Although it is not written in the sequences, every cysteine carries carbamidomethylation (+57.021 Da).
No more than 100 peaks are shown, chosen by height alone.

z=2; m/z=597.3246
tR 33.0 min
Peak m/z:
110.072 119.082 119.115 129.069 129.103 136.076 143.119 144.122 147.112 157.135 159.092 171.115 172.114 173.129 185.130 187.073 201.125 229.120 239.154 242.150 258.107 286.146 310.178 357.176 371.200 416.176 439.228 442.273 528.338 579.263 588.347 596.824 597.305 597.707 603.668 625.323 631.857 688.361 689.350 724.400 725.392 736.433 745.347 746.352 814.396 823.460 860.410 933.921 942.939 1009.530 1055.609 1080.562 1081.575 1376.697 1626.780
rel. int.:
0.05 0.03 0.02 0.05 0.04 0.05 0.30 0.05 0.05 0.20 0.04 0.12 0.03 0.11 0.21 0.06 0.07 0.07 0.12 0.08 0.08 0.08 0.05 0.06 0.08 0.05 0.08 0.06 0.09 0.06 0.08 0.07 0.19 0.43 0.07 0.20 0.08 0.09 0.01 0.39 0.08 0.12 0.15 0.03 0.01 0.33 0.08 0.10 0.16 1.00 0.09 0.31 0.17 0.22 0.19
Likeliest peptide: LAGEVVSVEYK, very strong
Mods: none
Precursor mass error: +0.6 ppm
Intensity explained: 46%
Cleavages seen: 9 of 10
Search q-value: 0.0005
From protein: Adenine phosphoribosyltransferase (Aprt, P12426)
Position in protein: 96-106
Protein's organism: Drosophila melanogaster
Observed mass: 1192.635 Da
Residues the ladder does not order: S7-V8
Annotation:
147.112 y1 +K
310.178 y2 +Y
439.228 y3 +E
625.323 y5 +SV
724.400 y6 +V
823.460 y7 +V
1009.530 y9 +GE
1080.562 y10 +A
185.130 b2 +LA
242.150 b3 +G
371.200 b4 +E
129.103 y1-H2O
157.135 a2
187.073 GE internal
201.125 EV-CO internal
229.120 EV internal
136.076 Y immonium

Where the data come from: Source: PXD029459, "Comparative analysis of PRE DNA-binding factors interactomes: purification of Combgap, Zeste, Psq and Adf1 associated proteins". organism=Drosophila melanogaster. Recorded for this sample: strain: S2 cells; material: nuclear extract; extract: immunoprecipitation eluate. Protein digestion was performed with trypsin. For these measurements the instrument was Orbitrap Fusion Lumos.